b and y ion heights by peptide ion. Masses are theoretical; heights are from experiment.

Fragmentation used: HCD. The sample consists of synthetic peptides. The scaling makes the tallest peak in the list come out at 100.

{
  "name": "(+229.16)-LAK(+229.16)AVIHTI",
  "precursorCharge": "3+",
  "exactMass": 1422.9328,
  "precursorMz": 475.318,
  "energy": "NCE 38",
  "Mz": [132.102, 233.150, 343.254, 370.208, 386.278, 414.291, 421.797, 471.331, 527.873, 596.403, 842.586, 941.655, 1054.739],
  "intensity": [3, 8, 3, 2, 6, 1, 29, 100, 73, 3, 2, 3, 1],
  "assignment": ["y1+", "y2+", "b1+", "y3+", "b3++", "b2+", "b4++", "b5++", "b6++", "b7++", "b4+", "b5+", "b6+"]
}

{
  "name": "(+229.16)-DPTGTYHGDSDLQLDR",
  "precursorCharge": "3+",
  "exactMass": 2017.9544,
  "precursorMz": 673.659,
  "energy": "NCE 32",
  "Mz": [175.119, 290.146, 345.197, 403.230, 423.719, 442.250, 501.248, 529.759, 531.289, 543.298, 578.273, 587.272, 600.319, 630.788, 644.373, 659.805, 688.302, 701.367, 710.329, 738.839, 744.844, 759.400, 789.363, 808.873, 837.890, 846.432, 864.430, 922.929, 961.458, 1018.480, 1155.539, 1318.602],
  "intensity": [49, 4, 57, 7, 2, 2, 39, 18, 9, 8, 100, 32, 21, 7, 49, 11, 49, 73, 2, 2, 11, 10, 2, 10, 20, 52, 85, 9, 20, 95, 13, 1],
  "assignment": ["y1+", "y2+", "b1+", "y3+", "y7++", "b2+", "b7++", "b8++", "y4+", "b3+", "y10++", "b9++", "b4+", "b10++", "y5+", "y11++", "b11++", "b5+", "y12++", "y13++", "b12++", "y6+", "y14++", "b13++", "y15++", "y7+", "b6+", "b15++", "y8+", "y9+", "y10+", "y11+"]
}

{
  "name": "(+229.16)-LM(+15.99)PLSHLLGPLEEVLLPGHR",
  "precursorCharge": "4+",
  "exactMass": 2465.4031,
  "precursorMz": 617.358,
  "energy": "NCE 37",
  "Mz": [175.119, 233.630, 290.172, 312.178, 343.254, 369.199, 462.762, 466.252, 490.290, 519.304, 575.846, 579.336, 604.357, 652.884, 692.420, 700.427, 709.426, 773.947, 787.459, 791.489, 838.468, 888.002, 920.531, 924.517, 1037.602, 1150.686, 1207.707],
  "intensity": [16, 19, 3, 3, 4, 10, 23, 100, 2, 20, 11, 28, 44, 5, 29, 3, 21, 28, 4, 9, 47, 8, 4, 4, 3, 5, 3],
  "assignment": ["y1+", "y4++", "y5++", "y2+", "b1+", "y3+", "b6++", "y4+", "b2+", "b7++", "b8++", "y5+", "b9++", "b10++", "y6+", "b4+", "b11++", "b12++", "b5+", "y7+", "b13++", "b14++", "y8+", "b6+", "b7+", "b8+", "b9+"]
}

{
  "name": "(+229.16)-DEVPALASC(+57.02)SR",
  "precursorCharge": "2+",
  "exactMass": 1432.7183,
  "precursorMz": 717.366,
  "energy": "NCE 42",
  "Mz": [175.119, 262.151, 345.197, 422.182, 474.240, 509.214, 573.308, 580.251, 670.361, 693.335, 741.398, 764.372, 854.482, 861.425, 925.519, 960.493, 1012.551, 1089.536],
  "intensity": [32, 10, 51, 4, 100, 6, 47, 7, 6, 4, 34, 4, 8, 32, 3, 9, 1, 11],
  "assignment": ["y1+", "y2+", "b1+", "y3+", "b2+", "y4+", "b3+", "y5+", "b4+", "y6+", "b5+", "y7+", "b6+", "y8+", "b7+", "y9+", "b8+", "y10+"]
}

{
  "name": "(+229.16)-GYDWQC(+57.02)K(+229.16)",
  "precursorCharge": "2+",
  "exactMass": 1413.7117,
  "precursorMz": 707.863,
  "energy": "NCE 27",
  "Mz": [287.192, 376.276, 450.255, 536.306, 565.282, 664.365, 751.361, 850.444, 879.420, 965.471],
  "intensity": [5, 10, 10, 15, 100, 10, 5, 70, 5, 5],
  "assignment": ["b1+", "y1+", "b2+", "y2+", "b3+", "y3+", "b4+", "y4+", "b5+", "y5+"]
}

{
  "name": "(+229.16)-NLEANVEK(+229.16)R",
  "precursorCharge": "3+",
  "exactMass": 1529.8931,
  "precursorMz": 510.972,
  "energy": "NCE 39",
  "Mz": [175.119, 266.692, 331.213, 344.213, 380.748, 437.769, 457.297, 473.288, 532.377, 537.809, 586.340, 594.351, 657.377, 661.419, 678.898, 771.420, 870.488, 874.531, 945.568, 999.531, 1074.610],
  "intensity": [63, 100, 6, 28, 8, 7, 37, 67, 6, 12, 66, 27, 36, 3, 42, 38, 9, 3, 5, 14, 4],
  "assignment": ["y1+", "y2++", "y3++", "b1+", "y4++", "y5++", "b2+", "y6++", "y2+", "y7++", "b3+", "y8++", "b4+", "y3+", "b8++", "b5+", "b6+", "y5+", "y6+", "b7+", "y7+"]
}